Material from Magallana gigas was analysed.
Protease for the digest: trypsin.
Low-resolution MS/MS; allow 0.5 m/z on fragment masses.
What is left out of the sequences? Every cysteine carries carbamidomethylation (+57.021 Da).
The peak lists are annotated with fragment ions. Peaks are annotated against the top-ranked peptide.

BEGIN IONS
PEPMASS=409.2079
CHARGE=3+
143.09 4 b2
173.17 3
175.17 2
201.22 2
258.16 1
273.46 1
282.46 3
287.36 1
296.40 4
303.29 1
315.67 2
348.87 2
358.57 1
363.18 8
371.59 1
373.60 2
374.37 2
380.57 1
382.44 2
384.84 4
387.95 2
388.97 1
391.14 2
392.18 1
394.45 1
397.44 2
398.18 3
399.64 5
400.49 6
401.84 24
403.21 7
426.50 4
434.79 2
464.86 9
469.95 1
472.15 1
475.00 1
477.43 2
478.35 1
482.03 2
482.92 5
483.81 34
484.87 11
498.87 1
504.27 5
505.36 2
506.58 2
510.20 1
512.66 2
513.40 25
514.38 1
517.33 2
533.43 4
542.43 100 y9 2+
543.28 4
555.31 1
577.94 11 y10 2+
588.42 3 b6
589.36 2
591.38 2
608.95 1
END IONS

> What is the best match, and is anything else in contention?
AADGSWQVVHR - 95%

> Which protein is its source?
Copine-3 (A0A8W8K425), residues 181 to 191; the same sequence is also encoded elsewhere (other genes: 1).

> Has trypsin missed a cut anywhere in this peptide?
No site was missed.

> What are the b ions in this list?
b2 and b6.